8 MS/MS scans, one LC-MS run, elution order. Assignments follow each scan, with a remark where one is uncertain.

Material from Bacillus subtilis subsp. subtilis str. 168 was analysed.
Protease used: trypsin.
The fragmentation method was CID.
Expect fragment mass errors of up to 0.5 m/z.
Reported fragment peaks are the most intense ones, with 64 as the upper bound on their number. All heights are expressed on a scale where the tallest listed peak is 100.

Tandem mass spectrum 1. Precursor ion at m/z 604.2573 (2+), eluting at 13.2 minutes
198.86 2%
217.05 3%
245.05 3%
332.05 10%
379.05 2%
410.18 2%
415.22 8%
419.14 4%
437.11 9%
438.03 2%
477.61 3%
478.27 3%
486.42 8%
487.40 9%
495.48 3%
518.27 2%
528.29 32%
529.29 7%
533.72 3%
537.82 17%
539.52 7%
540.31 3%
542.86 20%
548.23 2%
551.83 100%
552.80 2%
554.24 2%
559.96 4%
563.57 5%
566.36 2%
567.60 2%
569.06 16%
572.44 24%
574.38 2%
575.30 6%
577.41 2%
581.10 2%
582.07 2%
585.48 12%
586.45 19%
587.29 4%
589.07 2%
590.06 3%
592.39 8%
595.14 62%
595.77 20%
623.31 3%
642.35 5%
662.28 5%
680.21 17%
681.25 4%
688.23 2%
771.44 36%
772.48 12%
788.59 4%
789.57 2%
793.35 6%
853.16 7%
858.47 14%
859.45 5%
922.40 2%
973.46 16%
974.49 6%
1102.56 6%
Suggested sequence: REEIGGESN(+0.98)ES (confidence 95%)
Taxon: Bacillus subtilis
Peak annotations: b10^2 at 551.83, precursor-18^2 at 595.14, b7 at 771.44, b4 at 528.29, b10-18^2 at 542.86, y7 at 680.21, b9 at 973.46, b8 at 858.47, b7 isotope at 772.48, b5 at 585.48, y3-18 at 332.05, y4 at 437.11, b9^2 at 487.40, b3 at 415.22, b4 isotope at 529.29, b9 isotope at 974.49, y8 at 793.35, b10 at 1102.56, b6 at 642.35, b8 isotope at 859.45, y7-18 at 662.28, y4-18 at 419.14, y7 isotope at 681.25, y2-18 at 217.05, y6 at 623.31, y5 at 566.36, y4 isotope at 438.03, y5-18 at 548.23, y9 at 922.40

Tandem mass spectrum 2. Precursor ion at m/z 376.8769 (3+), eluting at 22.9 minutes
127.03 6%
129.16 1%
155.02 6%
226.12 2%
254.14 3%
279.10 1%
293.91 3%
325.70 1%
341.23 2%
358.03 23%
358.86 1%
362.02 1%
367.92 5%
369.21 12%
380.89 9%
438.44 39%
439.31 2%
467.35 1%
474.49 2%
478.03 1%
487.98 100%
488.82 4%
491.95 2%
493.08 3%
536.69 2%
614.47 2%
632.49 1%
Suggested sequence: GPVDPNRVFK (confidence 99%)
Taxon: Bacillus subtilis | Specificity: one end was not made by the enzyme
Peak annotations: y8^2 at 487.98, y7^2 at 438.44, y9^3 at 358.03, b4 at 369.21, y6^2 at 380.89, b2 at 155.02, a2 at 127.03, b3 at 254.14, a3 at 226.12

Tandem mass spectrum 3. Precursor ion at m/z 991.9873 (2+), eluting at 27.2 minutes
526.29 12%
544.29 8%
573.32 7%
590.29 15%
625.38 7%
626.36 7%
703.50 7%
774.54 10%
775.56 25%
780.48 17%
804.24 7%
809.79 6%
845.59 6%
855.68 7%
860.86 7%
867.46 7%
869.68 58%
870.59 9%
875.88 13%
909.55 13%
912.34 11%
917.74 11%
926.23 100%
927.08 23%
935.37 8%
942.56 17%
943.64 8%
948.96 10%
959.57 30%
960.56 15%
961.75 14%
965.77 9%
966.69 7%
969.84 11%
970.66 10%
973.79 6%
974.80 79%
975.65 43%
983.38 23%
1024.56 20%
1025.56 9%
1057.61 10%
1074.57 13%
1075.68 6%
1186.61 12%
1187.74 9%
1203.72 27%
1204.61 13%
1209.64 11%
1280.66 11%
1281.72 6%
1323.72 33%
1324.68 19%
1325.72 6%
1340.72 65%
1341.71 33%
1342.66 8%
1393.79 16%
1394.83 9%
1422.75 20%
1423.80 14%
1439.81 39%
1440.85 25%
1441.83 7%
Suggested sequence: TNQTVVHEDNAAIRGMIN (confidence 99%)
Taxon: Bacillus subtilis | Specificity: one end was not made by the enzyme
Peak annotations: b17^2 at 926.23, y12 at 1340.72, b16^2 at 869.68, y13 at 1439.81, y12-17 at 1323.72, y12 isotope at 1341.71, y9 at 959.57, y11 at 1203.72, y13 isotope at 1440.85, b14^2 at 775.56, y13-17 at 1422.75, b9 at 1024.56, y12-17 isotope at 1324.68, b7 at 780.48, y9-17 at 942.56, b13 at 1393.79, y9 isotope at 960.56, y5 at 590.29, y13-17 isotope at 1423.80, y11 isotope at 1204.61, b8 at 909.55, y10 at 1074.57, y11-17 at 1186.61, b5-18 at 526.29, b11 at 1209.64, b12 at 1280.66, y10-17 at 1057.61, y7 at 774.54, b9 isotope at 1025.56, y11-17 isotope at 1187.74, b13 isotope at 1394.83, y9-17 isotope at 943.64, b5 at 544.29, b6-18 at 625.38, y6 at 703.50, y5-17 at 573.32, y10 isotope at 1075.68, b12 isotope at 1281.72, y8 at 845.59

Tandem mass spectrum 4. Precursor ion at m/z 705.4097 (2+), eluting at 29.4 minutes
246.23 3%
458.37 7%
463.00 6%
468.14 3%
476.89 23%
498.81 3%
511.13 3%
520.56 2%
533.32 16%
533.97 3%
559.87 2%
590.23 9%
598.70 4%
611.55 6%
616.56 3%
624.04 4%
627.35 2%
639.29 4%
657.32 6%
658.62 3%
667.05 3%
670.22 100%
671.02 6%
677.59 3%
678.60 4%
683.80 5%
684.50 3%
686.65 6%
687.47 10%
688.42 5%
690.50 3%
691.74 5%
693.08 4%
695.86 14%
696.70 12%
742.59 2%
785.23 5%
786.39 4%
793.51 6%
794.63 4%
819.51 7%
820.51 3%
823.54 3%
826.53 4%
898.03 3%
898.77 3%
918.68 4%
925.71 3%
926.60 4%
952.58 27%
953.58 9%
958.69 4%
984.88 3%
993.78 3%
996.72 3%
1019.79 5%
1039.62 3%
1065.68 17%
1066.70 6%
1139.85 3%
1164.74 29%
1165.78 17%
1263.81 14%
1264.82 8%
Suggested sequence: (+26.02)-ALQERQAELVVK (confidence 85%)
Taxon: Bacillus subtilis
Peak annotations: b10 at 1164.74, b8 at 952.58, b8^2 at 476.89, b10 isotope at 1165.78, b9 at 1065.68, b9^2 at 533.32, b11 at 1263.81, b8 isotope at 953.58, b11 isotope at 1264.82, y4 at 458.37, b9 isotope at 1066.70, y8-17 at 925.71, y6 at 658.62, b7 at 823.54, y2 at 246.23

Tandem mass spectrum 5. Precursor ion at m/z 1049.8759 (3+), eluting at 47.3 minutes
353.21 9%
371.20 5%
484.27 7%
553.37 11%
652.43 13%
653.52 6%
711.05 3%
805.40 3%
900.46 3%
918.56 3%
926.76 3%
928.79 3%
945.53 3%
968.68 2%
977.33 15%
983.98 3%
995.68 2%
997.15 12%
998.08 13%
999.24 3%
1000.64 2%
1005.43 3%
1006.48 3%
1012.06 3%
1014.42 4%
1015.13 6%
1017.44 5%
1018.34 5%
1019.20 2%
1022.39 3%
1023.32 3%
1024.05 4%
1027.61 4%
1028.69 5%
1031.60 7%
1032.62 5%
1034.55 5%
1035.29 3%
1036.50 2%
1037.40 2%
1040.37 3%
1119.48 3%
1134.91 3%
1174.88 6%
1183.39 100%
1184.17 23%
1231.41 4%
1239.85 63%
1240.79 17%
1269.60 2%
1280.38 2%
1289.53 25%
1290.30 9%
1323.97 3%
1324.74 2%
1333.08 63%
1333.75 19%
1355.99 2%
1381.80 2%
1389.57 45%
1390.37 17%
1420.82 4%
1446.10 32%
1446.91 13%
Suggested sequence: (+57.02)-VTIISVIPSIDTGVC(+57.02)DAQTRRFNEEAAK (confidence 35%)
Peak annotations: y21^2 at 1183.39, y24^2 at 1333.08, y22^2 at 1239.85, y25^2 at 1389.57, y26^2 at 1446.10, y23^2 at 1289.53, y17^2 at 977.33, y27^3 at 998.08, b6-18 at 652.43, b5-18 at 553.37, b3-18 at 353.21, b4 at 484.27, b6-18 isotope at 653.52, y18^2 at 1034.55, b3 at 371.20, y12 at 1420.82, y12^2 at 711.05

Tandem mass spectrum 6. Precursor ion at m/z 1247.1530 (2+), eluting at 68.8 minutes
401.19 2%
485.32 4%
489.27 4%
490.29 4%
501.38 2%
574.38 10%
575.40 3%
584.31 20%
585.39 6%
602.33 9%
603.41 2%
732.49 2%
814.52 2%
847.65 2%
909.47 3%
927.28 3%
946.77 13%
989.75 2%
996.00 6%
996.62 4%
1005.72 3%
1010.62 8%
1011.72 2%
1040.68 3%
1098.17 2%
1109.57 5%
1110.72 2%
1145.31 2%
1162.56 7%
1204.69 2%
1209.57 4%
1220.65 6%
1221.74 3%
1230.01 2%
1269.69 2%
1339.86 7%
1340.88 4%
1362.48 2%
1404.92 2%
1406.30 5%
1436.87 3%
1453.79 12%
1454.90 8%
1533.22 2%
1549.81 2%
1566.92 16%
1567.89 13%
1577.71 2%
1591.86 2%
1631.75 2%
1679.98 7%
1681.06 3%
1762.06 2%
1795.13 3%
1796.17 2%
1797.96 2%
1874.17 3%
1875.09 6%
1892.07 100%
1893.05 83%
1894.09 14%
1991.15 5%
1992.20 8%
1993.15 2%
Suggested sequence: GIGAGFVPDILNTEVYDEIFPVK (confidence 99%)
Taxon: Bacillus subtilis | Specificity: one end was not made by the enzyme
Peak annotations: y16 at 1892.07, y16 isotope at 1893.05, b7-18 at 584.31, y13 at 1566.92, y16^2 at 946.77, y13 isotope at 1567.89, y12 at 1453.79, a7 at 574.38, b7 at 602.33, y12 isotope at 1454.90, y8 at 1010.62, y11 at 1339.86, y14 at 1679.98, y16-17 at 1875.09, y10-18 at 1220.65, y9 at 1109.57, y17 at 1991.15, y11 isotope at 1340.88, b6-18 at 485.32, y4 at 490.29, y12-17 at 1436.87, b10-18 at 909.47, y14 isotope at 1681.06, y15 at 1795.13, b11 at 1040.68, b17 at 1762.06, y7 at 847.65, y9 isotope at 1110.72, y6 at 732.49, y19^2 at 1098.17, y8 isotope at 1011.72, y15 isotope at 1796.17, b9 at 814.52

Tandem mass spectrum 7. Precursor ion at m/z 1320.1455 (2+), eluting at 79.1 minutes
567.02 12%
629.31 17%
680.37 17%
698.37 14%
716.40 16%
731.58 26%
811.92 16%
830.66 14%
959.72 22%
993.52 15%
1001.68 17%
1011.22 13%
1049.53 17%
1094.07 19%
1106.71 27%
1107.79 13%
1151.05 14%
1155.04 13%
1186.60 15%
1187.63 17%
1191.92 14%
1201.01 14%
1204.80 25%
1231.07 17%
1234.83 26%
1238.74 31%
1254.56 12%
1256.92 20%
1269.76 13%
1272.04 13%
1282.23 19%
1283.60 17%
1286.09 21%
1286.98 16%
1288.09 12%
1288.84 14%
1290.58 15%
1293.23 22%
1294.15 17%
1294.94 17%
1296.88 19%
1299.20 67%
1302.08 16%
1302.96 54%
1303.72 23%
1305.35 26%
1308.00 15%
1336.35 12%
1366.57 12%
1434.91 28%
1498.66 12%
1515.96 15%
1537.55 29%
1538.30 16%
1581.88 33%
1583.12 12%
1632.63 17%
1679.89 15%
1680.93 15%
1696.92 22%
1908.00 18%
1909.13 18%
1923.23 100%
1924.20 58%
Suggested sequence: (+27.99)-ANGGSNTSPEDFLSQFEVTLLTVGK (confidence 30%)
Peak annotations: y17 at 1923.23, y17 isotope at 1924.20, y14 at 1581.88, y13 at 1434.91, y10 at 1106.71, y11 at 1234.83, y7 at 731.58, y9 at 959.72, y15 at 1696.92, b12-18 at 1187.63, y8 at 830.66, y10 isotope at 1107.79

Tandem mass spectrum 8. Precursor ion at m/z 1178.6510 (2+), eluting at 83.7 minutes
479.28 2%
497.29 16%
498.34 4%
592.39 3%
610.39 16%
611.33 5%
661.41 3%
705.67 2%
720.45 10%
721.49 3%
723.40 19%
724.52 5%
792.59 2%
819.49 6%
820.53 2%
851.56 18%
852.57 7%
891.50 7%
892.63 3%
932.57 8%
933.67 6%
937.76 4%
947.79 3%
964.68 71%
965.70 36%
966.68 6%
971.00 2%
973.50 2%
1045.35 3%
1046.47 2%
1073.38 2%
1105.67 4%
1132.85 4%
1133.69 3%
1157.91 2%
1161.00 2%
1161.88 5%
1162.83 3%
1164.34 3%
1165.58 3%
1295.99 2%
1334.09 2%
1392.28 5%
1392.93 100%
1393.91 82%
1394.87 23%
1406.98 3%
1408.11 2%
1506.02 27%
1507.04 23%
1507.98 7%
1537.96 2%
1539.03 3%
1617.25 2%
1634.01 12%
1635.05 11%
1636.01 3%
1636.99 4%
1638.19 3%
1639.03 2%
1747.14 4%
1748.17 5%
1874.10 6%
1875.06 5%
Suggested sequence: (+26.02)-ELLDLLQLPYSIIVSEVEEK (confidence 90%)
Taxon: Bacillus subtilis
Peak annotations: y12 at 1392.93, y12 isotope at 1393.91, b8 at 964.68, b8 isotope at 965.70, y13 at 1506.02, y13 isotope at 1507.04, b6 at 723.40, b7 at 851.56, b4 at 497.29, b5 at 610.39, y14 at 1634.01, y14 isotope at 1635.05, y6 at 720.45, y8 at 932.57, b7 isotope at 852.57, y7 at 819.49, b6 isotope at 724.52, b5 isotope at 611.33, y15 isotope at 1748.17, b4 isotope at 498.34, y15 at 1747.14, b14 at 1636.99, b14 isotope at 1638.19, b5-18 at 592.39, y6 isotope at 721.49, b13 isotope at 1539.03, b12-18 at 1406.98, b4-18 at 479.28, y7 isotope at 820.53, b13 at 1537.96, b12-18 isotope at 1408.11